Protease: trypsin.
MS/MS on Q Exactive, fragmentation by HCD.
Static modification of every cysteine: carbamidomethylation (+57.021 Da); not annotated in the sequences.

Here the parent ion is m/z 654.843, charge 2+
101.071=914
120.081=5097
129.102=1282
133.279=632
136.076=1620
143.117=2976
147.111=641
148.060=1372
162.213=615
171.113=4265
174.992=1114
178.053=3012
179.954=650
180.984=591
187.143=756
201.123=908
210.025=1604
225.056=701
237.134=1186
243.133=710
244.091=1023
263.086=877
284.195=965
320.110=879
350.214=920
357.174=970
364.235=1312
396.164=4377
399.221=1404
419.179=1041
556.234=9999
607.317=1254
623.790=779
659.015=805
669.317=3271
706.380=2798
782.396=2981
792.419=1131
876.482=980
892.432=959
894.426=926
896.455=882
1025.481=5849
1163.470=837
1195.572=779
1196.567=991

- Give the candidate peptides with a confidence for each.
  1. LGIDQLIHVGDE [0.99]

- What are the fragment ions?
  101.071 is Q immonium, 143.117 is a2, 148.060 is y1, 171.113 is b2, 237.134 is int HV, 244.091 is int DQ, 263.086 is y2, 284.195 is b3, 320.110 is y3, 350.214 is int IHV, 357.174 is int IDQ, 364.235 is int LIH, 399.221 is b4, 419.179 is y4, 556.234 is y5, 669.317 is y6, 782.396 is y7, 1025.481 is y9, 1195.572 is y11, 1196.567 is y11 isotope

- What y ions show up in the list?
  y1, y2, y3, y4, y5, y6, y7, y9 and y11.

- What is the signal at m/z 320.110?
  m/z 320.110 is y3: the last 3 residues (GDE), charge 1+.